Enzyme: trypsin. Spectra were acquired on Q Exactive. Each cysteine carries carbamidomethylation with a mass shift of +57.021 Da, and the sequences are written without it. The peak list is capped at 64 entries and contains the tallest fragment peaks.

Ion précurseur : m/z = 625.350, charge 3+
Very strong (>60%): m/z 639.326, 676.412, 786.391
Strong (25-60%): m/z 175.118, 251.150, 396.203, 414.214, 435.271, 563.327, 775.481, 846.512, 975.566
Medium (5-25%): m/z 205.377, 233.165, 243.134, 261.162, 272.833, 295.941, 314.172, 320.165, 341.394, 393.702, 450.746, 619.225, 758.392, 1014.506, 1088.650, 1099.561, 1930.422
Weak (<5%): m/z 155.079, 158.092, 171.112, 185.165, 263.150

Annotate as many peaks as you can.
158.092 y1-NH3, 171.112 int(AV), 175.118 y1, 243.134 int(LE), 251.150 b2, 314.172 int(LEA), 320.165 b5++, 393.702 b6++, 396.203 b3-H2O, 414.214 b3, 435.271 y3, 563.327 y4, 639.326 b5, 676.412 y5, 758.392 a6, 775.481 y6, 786.391 b6, 846.512 y7, 975.566 y8, 1088.650 y9, 1099.561 b9

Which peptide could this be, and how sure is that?
HLYPQFLEAVIQFIR (99%)

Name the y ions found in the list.
y1, y3, y4, y5, y6, y7, y8 and y9.

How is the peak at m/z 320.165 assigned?
That peak, m/z 320.165, is b5++: the first 5 residues (HLYPQ), charge 2+.

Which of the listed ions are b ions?
b2, b3, b5, b6 and b9.